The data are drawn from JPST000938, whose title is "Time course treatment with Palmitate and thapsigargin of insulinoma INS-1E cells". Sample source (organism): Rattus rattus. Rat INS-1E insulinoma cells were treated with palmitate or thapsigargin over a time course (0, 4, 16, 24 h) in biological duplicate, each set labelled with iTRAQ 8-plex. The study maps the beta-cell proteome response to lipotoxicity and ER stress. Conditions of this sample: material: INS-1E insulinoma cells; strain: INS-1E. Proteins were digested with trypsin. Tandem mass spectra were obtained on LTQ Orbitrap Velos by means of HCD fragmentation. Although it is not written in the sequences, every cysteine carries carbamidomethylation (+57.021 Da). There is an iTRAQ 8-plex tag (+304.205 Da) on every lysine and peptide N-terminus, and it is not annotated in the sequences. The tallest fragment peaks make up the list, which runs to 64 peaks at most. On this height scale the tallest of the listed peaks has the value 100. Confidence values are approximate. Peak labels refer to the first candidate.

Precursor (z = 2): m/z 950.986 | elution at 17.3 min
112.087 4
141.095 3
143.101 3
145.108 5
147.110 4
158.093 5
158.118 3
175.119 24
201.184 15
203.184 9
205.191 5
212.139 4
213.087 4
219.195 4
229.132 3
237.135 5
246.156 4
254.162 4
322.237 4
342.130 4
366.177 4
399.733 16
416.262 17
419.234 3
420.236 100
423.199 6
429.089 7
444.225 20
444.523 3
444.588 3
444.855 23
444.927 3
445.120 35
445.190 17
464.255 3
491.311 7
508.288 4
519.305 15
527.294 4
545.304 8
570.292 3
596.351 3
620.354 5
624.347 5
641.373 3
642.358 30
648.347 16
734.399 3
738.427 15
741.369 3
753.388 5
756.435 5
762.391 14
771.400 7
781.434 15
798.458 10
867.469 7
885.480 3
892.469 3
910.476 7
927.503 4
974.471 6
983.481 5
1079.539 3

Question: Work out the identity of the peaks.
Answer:
* 175.119 = y(1)+ +R
* 246.156 = y(2)+ +A
* 416.262 = y(4)+ +GI
* 545.304 = y(5)+ +E
* 798.458 = y(7)+ +PR
* 399.733 = y(7)++
* 927.503 = y(8)+ +E
* 464.255 = y(8)++
* 570.292 = y(10)++ +PD
* 741.369 = y(13)++ +VEN
* 420.236 = b(1)+ +D
* 519.305 = b(2)+ +V
* 648.347 = b(3)+ +E
* 762.391 = b(4)+ +N
* 974.471 = b(6)+ +PD
* 158.093 = y(1)-NH3+
* 229.132 = y(2)-NH3+
* 527.294 = y(5)-H2O+
* 781.434 = y(7)-NH3+
* 910.476 = y(8)-NH3+
* 491.311 = a(2)+
* 620.354 = a(3)+
* 734.399 = a(4)+
* 213.087 = internal PD
* 254.162 = internal PR
* 342.130 = internal PDE
* 624.347 = internal PREGIA
* 112.087 = Imm-R-NH3

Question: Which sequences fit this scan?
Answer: DVENPDEPREGIAR - firm